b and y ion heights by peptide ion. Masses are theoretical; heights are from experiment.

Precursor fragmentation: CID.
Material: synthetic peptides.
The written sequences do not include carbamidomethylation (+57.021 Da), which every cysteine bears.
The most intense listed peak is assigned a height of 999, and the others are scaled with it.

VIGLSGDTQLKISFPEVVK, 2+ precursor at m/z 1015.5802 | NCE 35
	345.25=90 "y3"
	383.27=40 "b4"
	470.30=40 "b5"
	474.29=50 "y4"
	523.82=20 "y9^2"
	527.32=80 "b6"
	556.82=20 "b11^2"
	571.34=679 "y5"
	580.36=30 "y10^2"
	613.36=40 "b12^2"
	642.35=150 "b7"
	644.39=40 "y11^2"
	656.88=50 "b13^2"
	694.91=60 "y12^2"
	718.41=300 "y6"
	730.41=70 "b14^2"
	743.39=50 "b8"
	752.42=80 "y13^2"
	780.94=70 "y14^2"
	805.45=869 "y7"
	824.45=440 "y15^2"
	843.46=240 "b16^2"
	871.45=140 "b9"
	880.99=80 "y16^2"
	892.99=140 "b17^2"
	909.50=999 "y17^2"
	918.53=470 "y8"
	942.53=90 "b18^2"
	966.05=100 "y18^2"
	984.54=519 "b10"
	1046.62=390 "y9"
	1112.63=260 "b11"
	1159.71=240 "y10"
	1225.72=569 "b12"
	1287.77=120 "y11"
	1312.75=180 "b13"
	1388.81=410 "y12"
	1459.82=400 "b14"
	1503.84=60 "y13"
	1556.87=20 "b15"
	1560.86=140 "y14"
	1647.90=160 "y15"
	1685.91=70 "b16"
	1784.98=60 "b17"
	1818.00=20 "y17"
	1884.05=40 "b18"

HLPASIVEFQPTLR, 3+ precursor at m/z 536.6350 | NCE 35
	175.12=10 "y1"
	243.66=90 "y4^2"
	288.20=20 "y2"
	307.68=10 "y5^2"
	310.18=40 "b6^2"
	359.72=320 "b7^2"
	381.22=130 "y6^2"
	389.25=30 "y3"
	419.24=20 "b4"
	424.24=440 "b8^2"
	445.74=90 "y7^2"
	486.30=999 "y4"
	495.27=130 "y8^2"
	497.77=589 "b9^2"
	506.27=50 "b5"
	561.80=320 "b10^2"
	610.33=10 "b11^2"
	614.36=300 "y5"
	619.36=300 "b6"
	660.85=20 "b12^2"
	717.39=40 "b13^2"
	718.42=210 "b7"
	761.43=300 "y6"
	847.47=380 "b8"
	890.47=140 "y7"
	989.54=10 "y8"
	994.54=20 "b9"
	1122.59=30 "b10"

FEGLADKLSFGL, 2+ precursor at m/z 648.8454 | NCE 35
	189.12=40 "y2"
	277.12=260 "b2"
	332.71=10 "y6^2"
	334.14=300 "b3"
	336.19=140 "y3"
	381.20=10 "b7^2"
	423.22=180 "y4"
	425.74=40 "y8^2"
	437.74=30 "b8^2"
	447.22=200 "b4"
	481.25=50 "b9^2"
	482.28=20 "y9^2"
	510.79=220 "y10^2"
	518.26=210 "b5"
	536.31=160 "y5"
	554.79=60 "b10^2"
	575.31=100 "y11^2"
	583.30=140 "b11^2"
	633.29=230 "b6"
	664.40=160 "y6"
	761.38=130 "b7"
	779.43=490 "y7"
	850.47=999 "y8"
	874.47=220 "b8"
	961.50=400 "b9"
	963.55=100 "y9"
	1020.57=689 "y10"
	1108.57=280 "b10"
	1149.61=20 "y11"
	1165.59=90 "b11"

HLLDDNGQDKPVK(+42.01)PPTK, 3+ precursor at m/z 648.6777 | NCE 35
	251.15=170 "b2"
	345.21=20 "y3"
	364.23=20 "b3"
	404.75=60 "y7^2"
	442.27=170 "y4"
	468.80=90 "y8^2"
	479.26=50 "b4"
	526.31=30 "y9^2"
	568.77=10 "b10^2"
	594.29=100 "b5"
	612.37=70 "y5"
	617.30=50 "b11^2"
	618.85=40 "y11^2"
	675.87=130 "y12^2"
	708.33=30 "b6"
	711.44=20 "y6"
	733.39=160 "y13^2"
	751.88=70 "b13^2"
	765.35=20 "b7"
	790.90=170 "y14^2"
	808.49=390 "y7"
	847.44=999 "y15^2"
	848.94=200 "b15^2"
	893.41=90 "b8"
	899.46=40 "b16^2"
	903.98=310 "y16^2"
	936.59=30 "y8"
	1008.44=110 "b9"
	1051.61=20 "y9"
	1136.53=20 "b10"

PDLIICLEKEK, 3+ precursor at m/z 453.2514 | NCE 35
	147.11=50 "y1"
	202.63=80 "y3^2"
	213.09=320 "b2"
	267.15=20 "y4^2"
	276.16=90 "y2"
	323.69=90 "y5^2"
	326.17=250 "b3"
	403.71=210 "y6^2"
	404.25=230 "y3"
	439.26=400 "b4"
	460.25=190 "y7^2"
	516.79=380 "y8^2"
	533.29=350 "y4"
	541.80=90 "b9^2"
	552.34=290 "b5"
	573.33=889 "y9^2"
	606.32=110 "b10^2"
	630.85=999 "y10^2"
	646.38=430 "y5"
	712.37=130 "b6"
	806.41=270 "y6"
	825.45=20 "b7"
	919.49=120 "y7"
	954.50=60 "b8"
	1032.58=10 "y8"
	1082.59=10 "b9"

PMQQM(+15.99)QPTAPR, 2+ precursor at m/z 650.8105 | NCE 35
	229.10=50 "b2"
	272.17=360 "y2"
	335.19=20 "y6^2"
	343.21=140 "y3"
	357.16=130 "b3"
	408.71=10 "y7^2"
	444.26=70 "y4"
	472.73=20 "y8^2"
	485.22=150 "b4"
	536.76=190 "y9^2"
	541.31=999 "y5"
	602.28=160 "y10^2"
	632.25=549 "b5"
	669.37=250 "y6"
	760.31=250 "b6"
	816.40=280 "y7"
	857.36=30 "b7"
	944.46=340 "y8"
	958.41=60 "b8"
	1029.45=230 "b9"
	1072.52=180 "y9"
	1126.50=30 "b10"
	1203.56=20 "y10"

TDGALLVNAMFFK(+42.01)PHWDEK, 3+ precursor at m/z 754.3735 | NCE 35
	217.08=10 "b2"
	274.10=40 "b3"
	276.16=30 "y2"
	345.14=50 "b4"
	357.66=10 "y5^2"
	406.19=20 "y6^2"
	458.22=70 "b5"
	491.24=50 "y7^2"
	564.78=20 "y8^2"
	571.31=90 "b6"
	577.26=20 "y4"
	638.31=60 "y9^2"
	670.38=50 "b7"
	703.83=70 "y10^2"
	714.32=30 "y5"
	725.87=20 "b13^2"
	739.35=100 "y11^2"
	796.37=310 "y12^2"
	811.37=70 "y6"
	845.91=809 "y13^2"
	855.46=20 "b9"
	902.45=999 "y14^2"
	935.97=10 "b16^2"
	958.99=709 "y15^2"
	981.48=10 "y7"
	986.50=10 "b10"
	993.48=60 "b17^2"
	994.51=80 "y16^2"
	1023.02=609 "y17^2"
	1080.53=20 "y18^2"
	1133.57=10 "b11"
	1280.63=20 "b12"
	1450.74=10 "b13"

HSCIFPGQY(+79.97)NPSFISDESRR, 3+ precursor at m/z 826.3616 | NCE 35
	274.15=40 "y4^2"
	371.67=10 "b6^2"
	375.18=30 "y6^2"
	385.13=30 "b3"
	418.25=30 "y3"
	431.72=40 "y7^2"
	498.21=80 "b4"
	505.26=40 "y8^2"
	547.29=60 "y4"
	548.77=20 "y9^2"
	585.73=10 "b9^2"
	597.30=150 "y10^2"
	642.75=20 "b10^2"
	645.28=200 "b5"
	654.32=60 "y11^2"
	662.32=30 "y5"
	691.27=10 "b11^2"
	742.33=20 "b6"
	749.35=50 "y6"
	775.84=70 "y12^2"
	799.36=70 "b7"
	808.32=310 "b13^2"
	862.44=20 "y7"
	864.87=10 "b14^2"
	868.38=320 "y14^2"
	908.38=70 "b15^2"
	916.90=999 "y15^2"
	927.41=30 "b8"
	990.44=360 "y16^2"
	1009.51=30 "y8"
	1030.42=10 "b17^2"
	1046.98=140 "y17^2"
	1073.93=20 "b18^2"
	1126.99=290 "y18^2"
	1151.98=80 "b19^2"
	1170.44=310 "b9"
	1193.59=20 "y10"
	1284.49=60 "b10"
	1930.78=20 "b16"